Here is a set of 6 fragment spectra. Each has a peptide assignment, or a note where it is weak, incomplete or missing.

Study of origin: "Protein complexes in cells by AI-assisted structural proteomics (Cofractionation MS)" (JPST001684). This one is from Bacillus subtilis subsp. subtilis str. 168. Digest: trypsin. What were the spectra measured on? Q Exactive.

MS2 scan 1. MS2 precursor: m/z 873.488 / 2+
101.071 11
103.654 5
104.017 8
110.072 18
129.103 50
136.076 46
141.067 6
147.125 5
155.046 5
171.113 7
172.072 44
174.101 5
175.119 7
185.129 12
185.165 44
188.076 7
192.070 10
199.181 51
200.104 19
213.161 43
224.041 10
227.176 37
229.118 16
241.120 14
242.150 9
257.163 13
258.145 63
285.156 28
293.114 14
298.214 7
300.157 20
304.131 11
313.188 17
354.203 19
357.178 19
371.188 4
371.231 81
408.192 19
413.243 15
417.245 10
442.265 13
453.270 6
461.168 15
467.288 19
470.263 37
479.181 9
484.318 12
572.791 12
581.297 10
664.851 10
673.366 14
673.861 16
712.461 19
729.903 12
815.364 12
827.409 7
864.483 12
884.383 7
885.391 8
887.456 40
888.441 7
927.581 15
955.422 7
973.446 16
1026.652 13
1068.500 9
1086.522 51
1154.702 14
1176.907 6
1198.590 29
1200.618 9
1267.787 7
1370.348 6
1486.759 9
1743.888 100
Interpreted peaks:
y6	712.461
y8	927.581
y9	1026.652
y10	1154.702
y11	1267.787
b4	479.181
b13	1486.759
y1-H2O	129.103
b4-H2O	461.168
p-H2O^2	864.483
imm. Q	101.071
imm. Y	136.076
Best candidate: EGYELQVSKPE[Methyl]VIIK [35%]

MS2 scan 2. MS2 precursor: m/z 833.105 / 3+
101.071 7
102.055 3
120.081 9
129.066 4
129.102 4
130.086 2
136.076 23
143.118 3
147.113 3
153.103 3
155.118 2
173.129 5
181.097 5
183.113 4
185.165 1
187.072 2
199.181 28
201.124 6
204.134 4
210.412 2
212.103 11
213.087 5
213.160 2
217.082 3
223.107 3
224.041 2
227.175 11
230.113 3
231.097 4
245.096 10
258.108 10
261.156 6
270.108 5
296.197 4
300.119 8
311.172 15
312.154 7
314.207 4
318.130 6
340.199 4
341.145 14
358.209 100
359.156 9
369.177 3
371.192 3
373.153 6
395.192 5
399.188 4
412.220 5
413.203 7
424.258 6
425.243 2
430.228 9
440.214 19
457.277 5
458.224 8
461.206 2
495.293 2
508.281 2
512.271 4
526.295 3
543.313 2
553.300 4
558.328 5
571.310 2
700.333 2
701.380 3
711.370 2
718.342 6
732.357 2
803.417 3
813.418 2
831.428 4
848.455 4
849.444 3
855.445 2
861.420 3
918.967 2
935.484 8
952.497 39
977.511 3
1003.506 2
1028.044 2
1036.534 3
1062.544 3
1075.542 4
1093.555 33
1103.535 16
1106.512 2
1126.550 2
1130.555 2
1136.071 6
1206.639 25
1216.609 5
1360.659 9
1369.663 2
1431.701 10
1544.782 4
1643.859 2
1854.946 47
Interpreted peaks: none made
Best candidate: unidentified

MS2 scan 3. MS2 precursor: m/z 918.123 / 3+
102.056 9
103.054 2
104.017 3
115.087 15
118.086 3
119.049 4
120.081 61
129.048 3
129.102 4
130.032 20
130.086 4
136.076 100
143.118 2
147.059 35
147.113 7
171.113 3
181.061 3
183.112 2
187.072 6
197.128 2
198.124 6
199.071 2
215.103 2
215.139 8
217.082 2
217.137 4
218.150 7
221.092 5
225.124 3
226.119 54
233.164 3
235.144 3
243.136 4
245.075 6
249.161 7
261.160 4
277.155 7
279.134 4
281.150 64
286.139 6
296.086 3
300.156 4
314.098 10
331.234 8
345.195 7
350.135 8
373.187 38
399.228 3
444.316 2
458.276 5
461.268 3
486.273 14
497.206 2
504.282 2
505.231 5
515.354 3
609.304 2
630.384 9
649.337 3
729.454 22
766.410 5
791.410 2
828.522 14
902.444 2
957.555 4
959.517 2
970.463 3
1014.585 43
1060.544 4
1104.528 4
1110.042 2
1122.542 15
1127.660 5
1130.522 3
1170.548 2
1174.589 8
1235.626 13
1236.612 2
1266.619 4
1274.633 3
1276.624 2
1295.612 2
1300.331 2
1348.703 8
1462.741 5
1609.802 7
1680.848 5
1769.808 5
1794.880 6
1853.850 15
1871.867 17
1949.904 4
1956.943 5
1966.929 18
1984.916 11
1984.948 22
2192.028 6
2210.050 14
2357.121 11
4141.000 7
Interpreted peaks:
y1	118.086
y2	281.150
y6	766.410
b2	221.092
b3	350.135
b4	497.206
b17	1871.867
b18	1984.948
b20	2210.050
b21	2357.121
b22^2	1235.626
b17-H2O	1853.850
b18-H2O	1966.929
b20-H2O	2192.028
b21-NH3^2	1170.548
a18	1956.943
internal-PQF	373.187
internal-LPQF	486.273
internal-PQFLY	649.337
imm. E	102.056
imm. F	120.081
imm. Y	136.076
Best candidate: YGEFGSFFVGNHLSLDTLPQFLYV with an M+2 precursor [90%]

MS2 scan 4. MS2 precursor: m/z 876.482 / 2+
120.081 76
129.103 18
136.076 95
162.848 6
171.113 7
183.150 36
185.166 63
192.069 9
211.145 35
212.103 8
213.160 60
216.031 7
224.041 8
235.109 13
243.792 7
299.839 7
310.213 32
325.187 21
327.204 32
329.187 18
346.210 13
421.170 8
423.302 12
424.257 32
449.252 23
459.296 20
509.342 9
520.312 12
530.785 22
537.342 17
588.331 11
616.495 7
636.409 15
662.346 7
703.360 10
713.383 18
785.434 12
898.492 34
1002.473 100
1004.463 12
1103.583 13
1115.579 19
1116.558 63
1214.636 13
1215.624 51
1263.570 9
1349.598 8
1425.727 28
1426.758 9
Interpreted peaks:
y3	346.210
y4	459.296
y5	588.331
y6	703.360
y10	1116.558
y11	1215.624
y13^2	713.383
b2	213.160
b3	327.204
b4	424.257
b5	537.342
b6	636.409
y1-H2O	129.103
y3-NH3	329.187
b5-NH3	520.312
a2	185.166
a5	509.342
internal-PIV	310.213
internal-LNP	325.187
Best candidate: VLNPIVIGNEN[Deamidated]EIQAK [80%] / VLNPIVIGN[Deamidated]ENEIQAK [5%]
Too few site-determining ions to place the modification firmly.

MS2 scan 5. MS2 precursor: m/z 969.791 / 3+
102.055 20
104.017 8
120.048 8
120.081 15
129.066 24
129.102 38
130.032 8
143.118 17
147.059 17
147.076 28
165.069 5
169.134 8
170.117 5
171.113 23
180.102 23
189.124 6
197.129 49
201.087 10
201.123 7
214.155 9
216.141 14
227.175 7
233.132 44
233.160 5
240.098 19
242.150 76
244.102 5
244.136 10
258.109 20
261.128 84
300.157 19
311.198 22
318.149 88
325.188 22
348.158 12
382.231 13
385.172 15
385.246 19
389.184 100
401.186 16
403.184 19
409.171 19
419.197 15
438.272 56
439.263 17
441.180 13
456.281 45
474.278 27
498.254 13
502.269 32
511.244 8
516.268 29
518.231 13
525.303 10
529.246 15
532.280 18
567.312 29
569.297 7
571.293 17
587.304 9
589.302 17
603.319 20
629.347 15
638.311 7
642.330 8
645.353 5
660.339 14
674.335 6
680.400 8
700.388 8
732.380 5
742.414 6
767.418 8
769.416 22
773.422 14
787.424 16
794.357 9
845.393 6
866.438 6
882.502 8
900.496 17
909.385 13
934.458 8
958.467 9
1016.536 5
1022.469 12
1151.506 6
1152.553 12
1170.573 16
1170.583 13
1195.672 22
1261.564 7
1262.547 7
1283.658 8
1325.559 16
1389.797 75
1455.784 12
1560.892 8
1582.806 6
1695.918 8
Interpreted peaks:
y3	409.171
y6	794.357
y7	909.385
y8	1022.469
y9	1151.506
y10	1325.559
b2	258.109
b9^2	529.246
b10	1170.573
b11	1283.658
b11^2	642.330
b14	1582.806
y1-H2O	129.102
y7-CH4SO	845.393
y8-CH4SO	958.467
y10-CH4SO	1261.564
b2-H2O	240.098
b10-H2O	1152.553
a1	102.055
Best candidate: EQAEELRNSLIEAVC[+71.0371]ELDEE[+14.0157]LM[+15.9949]DK [20%] / EQAEELRNSLIEAVC[+71.0371]ELDE[+14.0157]ELM[+15.9949]DK [20%]
Too few site-determining ions to place the modification firmly.

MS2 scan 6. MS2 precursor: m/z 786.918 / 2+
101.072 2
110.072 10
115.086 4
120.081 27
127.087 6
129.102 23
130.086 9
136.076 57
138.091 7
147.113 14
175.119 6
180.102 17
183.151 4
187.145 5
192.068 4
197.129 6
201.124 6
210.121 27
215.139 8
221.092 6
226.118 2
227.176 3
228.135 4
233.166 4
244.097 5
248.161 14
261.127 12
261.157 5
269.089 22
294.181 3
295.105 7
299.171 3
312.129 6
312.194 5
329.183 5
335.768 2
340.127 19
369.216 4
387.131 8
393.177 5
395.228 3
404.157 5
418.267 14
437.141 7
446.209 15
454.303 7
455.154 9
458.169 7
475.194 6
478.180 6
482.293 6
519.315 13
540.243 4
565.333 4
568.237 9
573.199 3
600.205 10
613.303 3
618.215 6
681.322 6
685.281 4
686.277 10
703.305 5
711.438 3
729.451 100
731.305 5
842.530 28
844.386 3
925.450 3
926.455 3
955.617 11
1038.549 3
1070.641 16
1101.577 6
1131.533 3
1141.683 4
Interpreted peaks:
y1	147.113
y2	248.161
y4	418.267
y5	519.315
y7	729.451
y8	842.530
y9	955.617
y10	1070.641
y11	1141.683
b2	221.092
b7	618.215
b8	731.305
b9	844.386
y1-H2O	129.102
y1-NH3	130.086
y7-H2O	711.438
b7-H2O	600.205
a8	703.305
internal-LT-CO	187.145
internal-LT-H2O	197.129
internal-LT	215.139
internal-LL	227.176
internal-GD[Dehydrated]GG	269.089
internal-PLT-H2O	294.181
internal-PLT	312.194
internal-PLTG	369.216
imm. Y	136.076
Best candidate: YGD[Dehydrated]GGADLLPLTGLTK [85%]